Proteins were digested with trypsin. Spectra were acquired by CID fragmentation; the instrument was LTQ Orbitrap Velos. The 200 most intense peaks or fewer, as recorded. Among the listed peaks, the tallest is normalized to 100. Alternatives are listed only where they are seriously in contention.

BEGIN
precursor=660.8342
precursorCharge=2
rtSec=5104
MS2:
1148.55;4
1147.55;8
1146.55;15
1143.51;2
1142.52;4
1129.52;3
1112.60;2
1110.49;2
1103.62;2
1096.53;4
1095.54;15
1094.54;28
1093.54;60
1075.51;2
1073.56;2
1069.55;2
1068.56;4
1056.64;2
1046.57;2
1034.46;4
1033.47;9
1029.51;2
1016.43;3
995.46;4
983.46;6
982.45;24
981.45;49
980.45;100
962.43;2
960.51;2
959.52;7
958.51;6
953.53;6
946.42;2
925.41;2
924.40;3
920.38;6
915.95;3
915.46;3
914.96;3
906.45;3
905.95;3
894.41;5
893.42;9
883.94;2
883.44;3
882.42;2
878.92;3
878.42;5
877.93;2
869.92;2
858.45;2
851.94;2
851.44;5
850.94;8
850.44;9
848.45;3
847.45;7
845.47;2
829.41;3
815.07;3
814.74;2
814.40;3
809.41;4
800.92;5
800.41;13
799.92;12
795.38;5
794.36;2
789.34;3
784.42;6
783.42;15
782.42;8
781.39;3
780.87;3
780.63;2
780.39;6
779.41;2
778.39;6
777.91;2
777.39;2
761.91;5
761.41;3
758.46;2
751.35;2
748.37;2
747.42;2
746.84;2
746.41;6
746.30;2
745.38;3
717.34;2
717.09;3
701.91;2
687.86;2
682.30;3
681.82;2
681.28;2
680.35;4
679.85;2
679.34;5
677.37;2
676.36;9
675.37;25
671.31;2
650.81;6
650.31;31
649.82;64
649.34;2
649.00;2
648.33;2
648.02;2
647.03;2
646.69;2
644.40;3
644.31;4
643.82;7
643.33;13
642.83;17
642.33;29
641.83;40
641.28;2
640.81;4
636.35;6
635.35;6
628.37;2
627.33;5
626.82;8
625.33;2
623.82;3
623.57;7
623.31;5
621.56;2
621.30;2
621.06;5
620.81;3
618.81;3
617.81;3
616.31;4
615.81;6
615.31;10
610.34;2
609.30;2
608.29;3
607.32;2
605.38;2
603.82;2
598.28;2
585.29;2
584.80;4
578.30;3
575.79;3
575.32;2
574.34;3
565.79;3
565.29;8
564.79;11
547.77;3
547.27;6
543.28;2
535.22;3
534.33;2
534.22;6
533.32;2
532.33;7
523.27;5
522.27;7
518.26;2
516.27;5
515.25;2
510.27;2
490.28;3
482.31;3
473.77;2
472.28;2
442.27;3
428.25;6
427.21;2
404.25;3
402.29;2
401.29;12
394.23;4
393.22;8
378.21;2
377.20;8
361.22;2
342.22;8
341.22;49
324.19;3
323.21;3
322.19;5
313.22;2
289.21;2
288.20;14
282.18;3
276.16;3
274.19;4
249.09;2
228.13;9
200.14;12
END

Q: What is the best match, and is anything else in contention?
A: NLISDDMMLIR (confidence 99%)

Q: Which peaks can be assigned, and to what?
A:
200.14 → a2
228.13 → b2
288.20 → y2
289.21 → y2+i
313.22 → a3
323.21 → b3-H2O
324.19 → b3-NH3
341.22 → b3
342.22 → b3+i
401.29 → y3
402.29 → y3+i
428.25 → b4
532.33 → y4
533.32 → y4+i
543.28 → b5
547.27 → y9(2+)
547.77 → y9(2+)+i
603.82 → y10(2+)
641.28 → b6-NH3
778.39 → y6
789.34 → b7
893.42 → y7
894.41 → y7+i
920.38 → b8
980.45 → y8
981.45 → y8+i
982.45 → y8+2i
983.46 → y8+3i
1033.47 → b9
1075.51 → y9-H2O
1093.54 → y9
1094.54 → y9+i
1095.54 → y9+2i
1096.53 → y9+3i
1129.52 → b10-NH3
1146.55 → b10
1147.55 → b10+i
1148.55 → b10+2i

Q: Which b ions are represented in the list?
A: b2, b3, b4, b5, b7, b8, b9 and b10.